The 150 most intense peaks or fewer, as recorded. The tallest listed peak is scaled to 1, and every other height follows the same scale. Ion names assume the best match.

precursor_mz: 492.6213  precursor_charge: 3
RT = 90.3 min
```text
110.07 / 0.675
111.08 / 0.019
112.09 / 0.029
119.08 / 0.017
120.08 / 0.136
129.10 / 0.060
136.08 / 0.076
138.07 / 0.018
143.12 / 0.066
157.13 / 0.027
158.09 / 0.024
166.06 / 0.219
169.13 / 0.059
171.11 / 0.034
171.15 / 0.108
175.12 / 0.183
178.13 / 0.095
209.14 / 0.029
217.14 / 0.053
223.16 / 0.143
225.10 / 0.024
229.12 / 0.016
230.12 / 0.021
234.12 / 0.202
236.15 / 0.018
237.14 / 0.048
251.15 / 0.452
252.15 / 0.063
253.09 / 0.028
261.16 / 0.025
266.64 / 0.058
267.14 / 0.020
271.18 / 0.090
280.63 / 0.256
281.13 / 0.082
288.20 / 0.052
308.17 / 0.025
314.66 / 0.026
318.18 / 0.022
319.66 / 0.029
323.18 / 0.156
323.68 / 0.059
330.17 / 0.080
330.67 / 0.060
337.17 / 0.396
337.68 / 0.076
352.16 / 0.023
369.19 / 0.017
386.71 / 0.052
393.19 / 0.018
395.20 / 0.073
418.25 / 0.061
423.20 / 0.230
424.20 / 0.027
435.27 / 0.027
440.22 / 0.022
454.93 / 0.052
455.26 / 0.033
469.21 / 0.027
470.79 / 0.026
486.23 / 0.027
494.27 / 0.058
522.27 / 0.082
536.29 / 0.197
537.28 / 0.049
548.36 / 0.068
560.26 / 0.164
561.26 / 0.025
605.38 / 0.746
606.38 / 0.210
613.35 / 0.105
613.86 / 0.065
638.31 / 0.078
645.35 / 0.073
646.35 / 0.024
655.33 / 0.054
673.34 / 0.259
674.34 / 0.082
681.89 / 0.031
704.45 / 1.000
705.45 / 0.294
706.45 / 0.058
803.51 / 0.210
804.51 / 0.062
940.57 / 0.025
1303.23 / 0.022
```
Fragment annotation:
- 175.12: y1 +R
- 288.20: y2 +L
- 435.27: y3 +F
- 548.36: y4 +L
- 605.38: y5 +G
- 704.45: y6 +V
- 803.51: y7 +V
- 940.57: y8 +H
- 470.79: y8(2+)
- 613.35: y11(2+) +GLD
- 681.89: y12(2+) +H
- 454.93: y12(3+)
- 251.15: b2 +LH
- 308.17: b3 +G
- 536.29: b5 +LD
- 673.34: b6 +H
- 337.17: b6(2+)
- 386.71: b7(2+) +V
- 158.09: y1-NH3
- 271.18: y2-NH3
- 418.25: y3-NH3
- 655.33: b6-H2O
- 223.16: a2
- 645.35: a6
- 143.12: GL-CO internal
- 171.11: GL internal
- 209.14: HV-CO internal
- 225.10: DH-CO internal
- 229.12: LD internal
- 237.14: HV internal
- 253.09: DH internal
- 261.16: LF internal
- 318.18: GLF internal
- 352.16: DHV internal
- 423.20: HGLD internal
- 110.07: H immonium
- 112.09: R-NH3 immonium
- 120.08: F immonium
- 111.08: H immonium M+1
- 252.15: b2 M+1
- 337.68: b6(2+) M+1
- 424.20: HGLD internal M+1
- 455.26: y12(3+) M+1
- 606.38: y5 M+1
- 613.86: y11(2+) M+1
- 646.35: a6 M+1
- 674.34: b6 M+1
- 705.45: y6 M+1
- 706.45: y6 M+2
- 804.51: y7 M+1
Putative peptide: LHGLDHVVGLFLR
Certainty: near certain
Could also be: nothing close
PTMs: none
Theoretical neutral mass: 1474.8409 Da
Share of listed intensity explained: 73%
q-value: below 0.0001
Protein: PTS IIA-like nitrogen-regulatory protein PtsN (Pden_2603, A1B596)
Location: 69-81
Observed mass: 1474.842 Da

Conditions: Sample organism: Paracoccus denitrificans PD1222. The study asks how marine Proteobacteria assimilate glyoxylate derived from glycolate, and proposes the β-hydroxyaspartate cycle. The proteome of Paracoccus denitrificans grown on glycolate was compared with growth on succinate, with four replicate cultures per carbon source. Proteolysis was carried out with trypsin. Acquired on Q Exactive.